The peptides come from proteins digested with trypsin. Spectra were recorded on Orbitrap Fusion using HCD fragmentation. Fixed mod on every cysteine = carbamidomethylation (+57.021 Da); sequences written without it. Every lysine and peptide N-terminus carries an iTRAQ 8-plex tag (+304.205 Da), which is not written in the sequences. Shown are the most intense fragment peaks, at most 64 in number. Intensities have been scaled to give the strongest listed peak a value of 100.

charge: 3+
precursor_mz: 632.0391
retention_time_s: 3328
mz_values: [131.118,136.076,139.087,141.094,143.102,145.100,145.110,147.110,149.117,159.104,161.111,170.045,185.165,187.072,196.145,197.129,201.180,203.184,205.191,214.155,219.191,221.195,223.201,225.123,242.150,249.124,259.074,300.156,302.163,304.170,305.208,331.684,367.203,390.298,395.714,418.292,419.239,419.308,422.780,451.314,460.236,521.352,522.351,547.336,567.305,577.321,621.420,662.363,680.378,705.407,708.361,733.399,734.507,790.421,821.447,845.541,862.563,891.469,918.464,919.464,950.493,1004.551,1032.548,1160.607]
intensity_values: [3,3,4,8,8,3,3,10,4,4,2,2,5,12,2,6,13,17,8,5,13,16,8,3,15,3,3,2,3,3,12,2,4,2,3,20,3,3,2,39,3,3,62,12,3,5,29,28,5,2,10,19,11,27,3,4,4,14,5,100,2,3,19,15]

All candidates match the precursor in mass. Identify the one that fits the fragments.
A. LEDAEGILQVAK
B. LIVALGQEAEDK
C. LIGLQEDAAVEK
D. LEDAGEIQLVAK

Choose D, LEDAGEIQLVAK.

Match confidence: confident, 99%
Assignments:
  919.464 b6
  522.351 y2
  451.314 y1
  621.420 y3
  662.363 b3
  790.421 b5
  418.292 b1
  733.399 b4
  1032.548 b7
  242.150 int. IQ
  1160.607 b8
  891.469 a6
  547.336 b2
  187.072 int. DA
  734.507 y4
  214.155 int. IQ-CO
  845.541 y5-NH3
  862.563 y5
  1004.551 a7
  300.156 int. GEI
  390.298 a1
  705.407 a4